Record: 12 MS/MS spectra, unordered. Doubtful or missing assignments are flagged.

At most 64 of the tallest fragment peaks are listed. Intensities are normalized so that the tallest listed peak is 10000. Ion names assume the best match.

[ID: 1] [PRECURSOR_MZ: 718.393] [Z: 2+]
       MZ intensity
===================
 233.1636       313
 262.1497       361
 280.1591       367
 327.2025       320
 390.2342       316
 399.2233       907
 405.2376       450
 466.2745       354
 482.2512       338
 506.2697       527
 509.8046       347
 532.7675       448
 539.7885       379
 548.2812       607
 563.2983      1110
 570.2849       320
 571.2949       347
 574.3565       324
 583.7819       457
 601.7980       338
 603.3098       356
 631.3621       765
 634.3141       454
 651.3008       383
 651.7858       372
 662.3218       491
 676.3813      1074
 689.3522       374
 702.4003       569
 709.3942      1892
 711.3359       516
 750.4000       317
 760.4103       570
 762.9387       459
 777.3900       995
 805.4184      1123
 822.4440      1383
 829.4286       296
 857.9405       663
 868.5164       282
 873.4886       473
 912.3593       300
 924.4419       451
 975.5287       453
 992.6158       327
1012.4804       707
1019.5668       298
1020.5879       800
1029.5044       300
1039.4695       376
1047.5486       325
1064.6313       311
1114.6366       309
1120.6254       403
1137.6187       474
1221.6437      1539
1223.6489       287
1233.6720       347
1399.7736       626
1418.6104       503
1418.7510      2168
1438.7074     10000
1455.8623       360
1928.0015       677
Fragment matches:
506.2697 → y4
563.2983 → y5 +G
676.3813 → y6 +L
805.4184 → y7 +E
1019.5668 → y8 +K(+86.04)
1120.6254 → y9 +T
1221.6437 → y10 +T
631.3621 → b5
760.4103 → b6 +E
873.4886 → b7 +L
399.2233 → b4-H2O
709.3942 → precursor-H2O++
Potential peptides: {"TITTK(+86.04)ELGTVMR": "good, 90%"}
Formula: C61H110N16O21S
Matched intensity: 24%
Measured neutral mass: 1434.771 Da

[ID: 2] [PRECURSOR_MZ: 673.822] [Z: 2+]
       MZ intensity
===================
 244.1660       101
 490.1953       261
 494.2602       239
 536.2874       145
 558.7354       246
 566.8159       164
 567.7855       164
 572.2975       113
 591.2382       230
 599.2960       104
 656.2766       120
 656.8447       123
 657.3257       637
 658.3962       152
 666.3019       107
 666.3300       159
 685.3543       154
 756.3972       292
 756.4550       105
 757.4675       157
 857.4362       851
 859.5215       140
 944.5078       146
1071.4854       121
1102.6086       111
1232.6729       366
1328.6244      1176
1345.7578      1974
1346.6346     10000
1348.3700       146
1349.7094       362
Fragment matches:
494.2602 → y4
657.3257 → y5 +Y
756.3972 → y6 +V
857.4362 → y7 +T
536.2874 → y8++ +K(+86.04)
490.1953 → b3 +C(+57.02)DK(+86.04)
591.2382 → b4 +T
1071.4854 → b8
1346.6346 → precursor
Potential peptides: {"C(+57.02)DK(+86.04)TVYFAEK": "tentative, 40%"}
Measured neutral mass: 1345.629 Da

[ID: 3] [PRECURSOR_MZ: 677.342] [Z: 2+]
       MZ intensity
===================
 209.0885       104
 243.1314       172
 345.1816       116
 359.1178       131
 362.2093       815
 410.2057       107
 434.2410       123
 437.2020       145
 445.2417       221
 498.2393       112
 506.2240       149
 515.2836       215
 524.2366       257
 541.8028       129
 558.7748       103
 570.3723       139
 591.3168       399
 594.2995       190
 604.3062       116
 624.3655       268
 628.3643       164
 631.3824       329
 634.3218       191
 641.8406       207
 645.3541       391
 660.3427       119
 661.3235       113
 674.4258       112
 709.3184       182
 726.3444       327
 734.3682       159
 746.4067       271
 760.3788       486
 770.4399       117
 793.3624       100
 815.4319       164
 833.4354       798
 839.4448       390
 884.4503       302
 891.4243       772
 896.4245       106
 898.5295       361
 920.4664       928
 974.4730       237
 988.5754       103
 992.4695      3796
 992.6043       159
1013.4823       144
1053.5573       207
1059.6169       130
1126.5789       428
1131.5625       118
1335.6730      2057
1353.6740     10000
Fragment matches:
645.3541 → y5
760.3788 → y6 +D
891.4243 → y7 +M
992.4695 → y8 +T
362.2093 → b2 +FK(+86.04)
594.2995 → b4 +TM
709.3184 → b5 +D
437.2020 → y7-H2O++
974.4730 → y8-H2O
345.1816 → b2-NH3
445.2417 → b3-H2O
1353.6740 → precursor
Potential peptides: {"FK(+86.04)TMDEVIER": "tentative, 40%"}
Measured neutral mass: 1352.669 Da

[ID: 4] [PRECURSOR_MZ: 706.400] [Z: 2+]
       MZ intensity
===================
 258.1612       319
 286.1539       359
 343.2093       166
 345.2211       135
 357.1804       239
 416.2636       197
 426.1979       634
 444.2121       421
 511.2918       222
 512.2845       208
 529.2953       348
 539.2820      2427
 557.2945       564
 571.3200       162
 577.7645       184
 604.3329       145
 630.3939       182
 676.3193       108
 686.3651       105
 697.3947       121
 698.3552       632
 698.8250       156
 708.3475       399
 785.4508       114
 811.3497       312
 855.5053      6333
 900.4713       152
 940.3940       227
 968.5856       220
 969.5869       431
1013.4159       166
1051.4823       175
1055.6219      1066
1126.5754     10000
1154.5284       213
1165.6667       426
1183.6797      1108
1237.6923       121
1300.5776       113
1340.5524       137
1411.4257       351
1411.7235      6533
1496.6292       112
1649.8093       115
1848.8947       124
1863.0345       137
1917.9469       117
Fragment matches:
345.2211 → y3 +AVR
416.2636 → y4 +A
630.3939 → y5 +K(+86.04)
855.5053 → y7 +PQ
968.5856 → y8 +L
1055.6219 → y9 +S
1183.6797 → y10 +Q
357.1804 → b3 +DIQ
444.2121 → b4 +S
557.2945 → b5 +L
1237.6923 → b11
1165.6667 → y10-H2O
426.1979 → b4-H2O
539.2820 → b5-H2O
529.2953 → a5
697.3947 → precursor-H2O++
511.2918 → int PQK(+86.04)A
Potential peptides: {"DIQSLPQK(+86.04)AAVR": "good, 90%"}
Formula: C61H106N18O20
Matched intensity: 40%
Source protein: EH domain-containing protein 4 (Ehd4, Q9EQP2)
Position in protein: 284-295
Measured neutral mass: 1410.785 Da

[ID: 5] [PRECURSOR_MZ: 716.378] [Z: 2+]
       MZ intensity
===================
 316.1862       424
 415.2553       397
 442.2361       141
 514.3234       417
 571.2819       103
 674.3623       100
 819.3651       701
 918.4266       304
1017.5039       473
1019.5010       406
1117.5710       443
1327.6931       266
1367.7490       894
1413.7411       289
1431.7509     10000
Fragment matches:
442.2361 → y4
571.2819 → y5 +E
819.3651 → y7 +TM(+15.99)
918.4266 → y8 +V
1017.5039 → y9 +V
316.1862 → b2 +TK(+86.04)
415.2553 → b3 +V
514.3234 → b4 +V
1431.7509 → precursor
Potential peptides: {"TK(+86.04)VVVTM(+15.99)EHSAK": "good, 85%"}
Formula: C61H106N16O21S
Matched intensity: 84%
Source protein: Succinyl-CoA:3-ketoacid coenzyme A transferase 1, mitochondrial (Oxct1, Q9D0K2)
Position in protein: 435-446
Measured neutral mass: 1430.741 Da

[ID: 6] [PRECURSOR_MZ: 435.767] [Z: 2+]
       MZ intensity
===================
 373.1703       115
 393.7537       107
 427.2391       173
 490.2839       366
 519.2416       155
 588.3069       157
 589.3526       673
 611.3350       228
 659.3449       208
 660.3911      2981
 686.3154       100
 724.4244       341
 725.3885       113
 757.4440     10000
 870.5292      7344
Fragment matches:
490.2839 → y3 +K(+86.04)EK
589.3526 → y4 +V
660.3911 → y5 +A
757.4440 → y6 +P
724.4244 → b6
870.5292 → precursor
611.3350 → int PAVK(+86.04)E
Potential peptides: {"IPAVK(+86.04)EK": "fair, 80%"}
Measured neutral mass: 869.519 Da

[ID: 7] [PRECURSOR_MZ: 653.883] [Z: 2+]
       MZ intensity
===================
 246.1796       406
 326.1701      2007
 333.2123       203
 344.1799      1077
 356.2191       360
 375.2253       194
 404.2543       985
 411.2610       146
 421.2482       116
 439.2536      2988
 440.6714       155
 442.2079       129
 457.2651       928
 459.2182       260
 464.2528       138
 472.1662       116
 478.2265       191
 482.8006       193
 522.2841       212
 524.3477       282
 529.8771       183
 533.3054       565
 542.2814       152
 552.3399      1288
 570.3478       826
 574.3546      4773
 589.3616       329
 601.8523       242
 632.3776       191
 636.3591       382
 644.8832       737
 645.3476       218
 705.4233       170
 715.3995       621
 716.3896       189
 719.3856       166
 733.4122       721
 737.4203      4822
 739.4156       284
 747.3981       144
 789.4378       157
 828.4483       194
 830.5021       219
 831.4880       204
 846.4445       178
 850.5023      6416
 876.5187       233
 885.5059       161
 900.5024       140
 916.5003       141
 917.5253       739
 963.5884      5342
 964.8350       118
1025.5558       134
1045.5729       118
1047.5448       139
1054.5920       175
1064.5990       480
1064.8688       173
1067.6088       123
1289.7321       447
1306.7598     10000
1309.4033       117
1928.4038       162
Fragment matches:
246.1796 → y2 +VK
333.2123 → y3 +S
404.2543 → y4 +A
574.3546 → y6 +GL
737.4203 → y7 +Y
850.5023 → y8 +L
963.5884 → y9 +L
589.3616 → y10++ +K(+86.04)
344.1799 → b2 +EK(+86.04)
457.2651 → b3 +L
570.3478 → b4 +L
733.4122 → b5 +Y
326.1701 → b2-H2O
439.2536 → b3-H2O
552.3399 → b4-H2O
715.3995 → b5-H2O
716.3896 → b5-NH3
885.5059 → b7-H2O
644.8832 → precursor-H2O++
1306.7598 → precursor
Potential peptides: {"EK(+86.04)LLYGLASVK": "good, 90%"}
Formula: C61H103N13O18
Matched intensity: 82%
Source protein: Glutamyl aminopeptidase (Enpep, P16406)
Position in protein: 808-818
Measured neutral mass: 1305.751 Da

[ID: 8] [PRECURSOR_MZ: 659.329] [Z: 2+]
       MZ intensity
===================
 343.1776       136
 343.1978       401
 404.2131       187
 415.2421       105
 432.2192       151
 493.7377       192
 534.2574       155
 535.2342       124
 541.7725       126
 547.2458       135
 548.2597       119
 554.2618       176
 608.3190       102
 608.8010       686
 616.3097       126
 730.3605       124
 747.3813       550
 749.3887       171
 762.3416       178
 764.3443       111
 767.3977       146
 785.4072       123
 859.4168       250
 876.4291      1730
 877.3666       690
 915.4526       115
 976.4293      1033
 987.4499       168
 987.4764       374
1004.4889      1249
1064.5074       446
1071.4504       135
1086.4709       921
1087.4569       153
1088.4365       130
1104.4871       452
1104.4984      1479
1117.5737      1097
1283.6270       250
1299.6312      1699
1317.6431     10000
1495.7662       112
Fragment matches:
404.2131 → y3 +EQK
747.3813 → y5 +K(+86.04)E
876.4291 → y6 +E
1004.4889 → y7 +Q
1117.5737 → y8 +L
785.4072 → b6
730.3605 → y5-NH3
493.7377 → y7-H2O++
767.3977 → b6-H2O
1317.6431 → precursor
Potential peptides: {"EALQEK(+86.04)EEQK": "good, 90%"}
Formula: C55H92N14O23
Matched intensity: 57%
Source protein: Splicing factor 3B subunit 2 (Sf3b2, Q3UJB0)
Position in protein: 521-530
Measured neutral mass: 1316.643 Da

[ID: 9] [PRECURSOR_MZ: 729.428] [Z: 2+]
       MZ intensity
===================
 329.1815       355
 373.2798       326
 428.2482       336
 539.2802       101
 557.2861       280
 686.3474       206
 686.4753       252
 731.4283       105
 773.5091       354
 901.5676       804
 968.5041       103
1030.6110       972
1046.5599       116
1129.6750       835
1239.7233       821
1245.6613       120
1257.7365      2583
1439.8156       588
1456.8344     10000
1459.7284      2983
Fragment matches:
373.2798 → y3 +LIK
686.4753 → y5 +K(+86.04)V
773.5091 → y6 +S
901.5676 → y7 +Q
1030.6110 → y8 +E
1129.6750 → y9 +V
1257.7365 → y10 +Q
329.1815 → b3 +TVQ
428.2482 → b4 +V
557.2861 → b5 +E
1239.7233 → y10-H2O
539.2802 → b5-H2O
968.5041 → b8-H2O
Potential peptides: {"TVQVEQSK(+86.04)VLIK": "good, 90%"}
Formula: C65H116N16O21
Matched intensity: 37%
Source protein: Septin-7 (Septin7, O55131)
Position in protein: 89-100
Measured neutral mass: 1456.841 Da

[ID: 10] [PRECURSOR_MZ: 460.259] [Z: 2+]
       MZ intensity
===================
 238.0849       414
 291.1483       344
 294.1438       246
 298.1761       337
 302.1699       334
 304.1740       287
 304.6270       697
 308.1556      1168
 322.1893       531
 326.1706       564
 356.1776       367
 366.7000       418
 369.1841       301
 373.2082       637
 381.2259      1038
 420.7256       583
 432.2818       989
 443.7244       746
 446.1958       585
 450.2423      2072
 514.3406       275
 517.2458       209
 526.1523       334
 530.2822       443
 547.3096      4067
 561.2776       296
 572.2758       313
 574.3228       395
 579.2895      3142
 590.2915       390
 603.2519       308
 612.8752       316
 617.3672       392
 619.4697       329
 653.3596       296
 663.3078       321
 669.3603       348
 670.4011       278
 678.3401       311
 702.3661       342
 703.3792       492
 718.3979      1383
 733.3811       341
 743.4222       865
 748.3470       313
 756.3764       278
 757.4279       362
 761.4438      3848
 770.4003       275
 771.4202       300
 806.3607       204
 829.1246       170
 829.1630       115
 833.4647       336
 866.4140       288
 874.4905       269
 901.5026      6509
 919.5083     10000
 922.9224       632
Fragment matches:
432.2818 → y4
547.3096 → y5 +D
761.4438 → y6 +K(+86.04)
381.2259 → y6++
373.2082 → b3 +GTK(+86.04)
702.3661 → b6 +DLT
302.1699 → y3-NH3
530.2822 → y5-NH3
356.1776 → b3-NH3
756.3764 → b7-NH3
919.5083 → precursor
Potential peptides: {"GTK(+86.04)DLTAK": "good, 90%"}
Formula: C39H70N10O15
Matched intensity: 42%
Source protein: Protein transport protein Sec23B (Sec23b, Q9D662)
Position in protein: 191-198
Measured neutral mass: 918.503 Da

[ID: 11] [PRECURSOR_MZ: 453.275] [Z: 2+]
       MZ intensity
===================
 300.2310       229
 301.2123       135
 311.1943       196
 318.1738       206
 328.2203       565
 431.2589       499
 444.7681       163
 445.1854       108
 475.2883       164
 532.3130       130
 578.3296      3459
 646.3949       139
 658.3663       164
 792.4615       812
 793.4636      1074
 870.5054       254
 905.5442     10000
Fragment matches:
318.1738 → y3 +GNK
431.2589 → y4 +L
578.3296 → y5 +F
792.4615 → y6 +K(+86.04)
328.2203 → b2 +LK(+86.04)
475.2883 → b3 +F
311.1943 → b2-NH3
300.2310 → a2
444.7681 → precursor-NH3++
905.5442 → precursor
532.3130 → int K(+86.04)FLG
Potential peptides: {"LK(+86.04)FLGNK": "good, 85%"}
Formula: C43H72N10O11
Matched intensity: 90%
Measured neutral mass: 904.535 Da

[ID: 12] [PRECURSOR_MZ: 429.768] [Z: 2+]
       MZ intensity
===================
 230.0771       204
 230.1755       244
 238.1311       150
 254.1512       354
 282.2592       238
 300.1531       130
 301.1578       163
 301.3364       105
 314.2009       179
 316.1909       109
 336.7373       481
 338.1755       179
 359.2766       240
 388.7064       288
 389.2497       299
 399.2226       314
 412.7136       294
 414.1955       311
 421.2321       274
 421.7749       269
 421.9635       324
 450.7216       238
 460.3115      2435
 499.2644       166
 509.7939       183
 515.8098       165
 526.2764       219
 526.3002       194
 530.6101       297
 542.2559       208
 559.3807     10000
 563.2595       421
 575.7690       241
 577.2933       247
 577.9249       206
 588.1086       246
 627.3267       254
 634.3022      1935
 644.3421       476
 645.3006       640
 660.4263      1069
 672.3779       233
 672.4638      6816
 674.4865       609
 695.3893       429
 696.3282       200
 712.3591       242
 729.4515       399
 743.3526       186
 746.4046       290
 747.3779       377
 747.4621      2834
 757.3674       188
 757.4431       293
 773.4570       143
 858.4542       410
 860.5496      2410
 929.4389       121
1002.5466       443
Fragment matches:
460.3115 → y3 +KVK(+86.04)
559.3807 → y4 +V
672.4638 → y5 +I
336.7373 → y5++
300.1531 → b3 +DAI
399.2226 → b4 +V
Potential peptides: {"DAIVKVK(+86.04)": "tentative, 55%", "DAIVK(+86.04)VK": "speculative, 15%"}
The fragments leave the site open.
Measured neutral mass: 857.521 Da

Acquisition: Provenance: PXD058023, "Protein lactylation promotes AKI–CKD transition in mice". The sample under study is from Mus musculus. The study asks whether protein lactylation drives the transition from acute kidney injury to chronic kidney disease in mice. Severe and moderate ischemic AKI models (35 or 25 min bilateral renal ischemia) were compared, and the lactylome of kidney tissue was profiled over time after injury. Proteolytic enzyme: trypsin. Mass spectrometer used: timsTOF Pro. Where isotope peaks gave a fragment's charge, it was converted to its singly charged m/z.